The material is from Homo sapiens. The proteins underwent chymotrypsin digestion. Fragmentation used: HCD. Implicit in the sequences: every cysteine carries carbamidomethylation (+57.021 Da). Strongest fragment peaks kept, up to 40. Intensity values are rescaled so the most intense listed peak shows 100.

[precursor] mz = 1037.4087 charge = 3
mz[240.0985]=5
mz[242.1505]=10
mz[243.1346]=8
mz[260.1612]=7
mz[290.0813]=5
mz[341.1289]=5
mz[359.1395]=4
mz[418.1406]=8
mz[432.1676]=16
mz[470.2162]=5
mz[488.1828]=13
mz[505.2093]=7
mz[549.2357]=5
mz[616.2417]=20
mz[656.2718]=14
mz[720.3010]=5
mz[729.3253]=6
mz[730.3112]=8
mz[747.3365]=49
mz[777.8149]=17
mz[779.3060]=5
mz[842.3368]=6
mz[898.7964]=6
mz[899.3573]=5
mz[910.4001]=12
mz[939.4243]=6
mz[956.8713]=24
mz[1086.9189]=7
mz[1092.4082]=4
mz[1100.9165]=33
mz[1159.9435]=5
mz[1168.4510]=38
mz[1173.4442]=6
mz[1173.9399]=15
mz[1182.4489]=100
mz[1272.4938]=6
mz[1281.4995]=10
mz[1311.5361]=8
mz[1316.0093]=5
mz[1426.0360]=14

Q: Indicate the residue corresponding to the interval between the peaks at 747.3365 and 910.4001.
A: The two peaks differ by 163.0636; this matches tyrosine (Y), residue mass 163.0633.

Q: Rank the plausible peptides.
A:
  RCDHVRDCPDGADENDCQYPTCEQL (confidence 99%)

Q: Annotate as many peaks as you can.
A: 1182.4489: b19²⁺, 747.3365: y6, 1100.9165: b18²⁺, 956.8713: b16²⁺, 616.2417: internal PTCEQ, 777.8149: b13²⁺, 432.1676: b3, 1173.9399: b19-NH3²⁺, 656.2718: b10²⁺, 1426.0360: b23²⁺, 488.1828: internal PTCE, 910.4001: y7, 242.1505: y2-H2O, 1281.4995: b21²⁺, 730.3112: y6-NH3, 1311.5361: b10, 243.1346: y2-NH3, 418.1406: internal CEQ, 260.1612: y2, 1272.4938: b21-H2O²⁺, 1173.4442: b19-H2O²⁺, 729.3253: y6-H2O, 842.3368: b14²⁺, 939.4243: b7, 549.2357: y4, 899.3573: b15²⁺, 470.2162: b7²⁺, 290.0813: internal CE, 341.1289: internal PTC-H2O, 720.3010: b12²⁺, 359.1395: internal PTC, 1092.4082: b18-NH3²⁺

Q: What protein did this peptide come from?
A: Low-density lipoprotein receptor-related protein 2 (LRP2, P98164), residues 126 to 150.